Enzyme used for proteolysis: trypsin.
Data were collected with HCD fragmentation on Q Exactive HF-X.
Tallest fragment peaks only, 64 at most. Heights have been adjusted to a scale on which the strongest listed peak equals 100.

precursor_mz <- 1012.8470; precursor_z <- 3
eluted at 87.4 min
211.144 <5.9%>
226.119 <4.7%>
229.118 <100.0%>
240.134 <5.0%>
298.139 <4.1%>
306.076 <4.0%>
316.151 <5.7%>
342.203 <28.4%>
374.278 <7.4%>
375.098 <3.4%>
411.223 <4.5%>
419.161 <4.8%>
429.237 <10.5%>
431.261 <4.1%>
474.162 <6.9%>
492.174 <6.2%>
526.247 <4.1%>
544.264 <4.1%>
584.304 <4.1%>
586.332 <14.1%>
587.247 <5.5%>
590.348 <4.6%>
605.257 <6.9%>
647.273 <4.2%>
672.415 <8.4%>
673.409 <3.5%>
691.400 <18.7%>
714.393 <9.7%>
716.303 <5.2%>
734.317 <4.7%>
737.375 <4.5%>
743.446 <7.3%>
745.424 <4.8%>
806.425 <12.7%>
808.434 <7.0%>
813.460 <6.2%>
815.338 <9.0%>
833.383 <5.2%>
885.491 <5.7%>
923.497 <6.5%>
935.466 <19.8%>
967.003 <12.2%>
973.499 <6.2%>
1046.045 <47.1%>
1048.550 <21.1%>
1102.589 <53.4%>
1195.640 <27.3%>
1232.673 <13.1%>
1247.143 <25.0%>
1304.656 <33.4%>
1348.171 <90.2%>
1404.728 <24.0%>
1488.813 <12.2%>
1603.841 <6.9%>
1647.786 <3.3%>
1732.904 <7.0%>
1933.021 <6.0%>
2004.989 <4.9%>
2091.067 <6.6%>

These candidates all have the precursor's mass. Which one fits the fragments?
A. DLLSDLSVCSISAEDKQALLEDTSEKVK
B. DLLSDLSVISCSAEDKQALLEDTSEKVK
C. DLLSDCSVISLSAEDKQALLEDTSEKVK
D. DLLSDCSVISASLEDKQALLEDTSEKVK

DLLSDCSVISASLEDKQALLEDTSEKVK, labeled D.

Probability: 0.99
Peak assignments: 229.118 b2, 1348.171 y25(2+), 1102.589 y20(2+), 1046.045 y19(2+), 1304.656 b13, 342.203 b3, 1195.640 y22(2+), 1247.143 y23(2+), 1404.728 y26(2+), 1048.550 y9, 935.466 y8, 691.400 y6, 1232.673 y11, 806.425 y7, 1488.813 y13, 967.003 y17(2+), 429.237 b4, 374.278 y3, 1732.904 y15, 1603.841 y14, 2091.067 y19, 923.497 y16(2+), 1933.021 y17, 316.151 internal LSD, 833.383 b8, 716.303 b7-H2O, 419.161 internal LSDC, 590.348 y5, 411.223 b4-H2O, 647.273 b6, 298.139 internal LSD-H2O, 544.264 b5, 526.247 b5-H2O, 306.076 internal SDC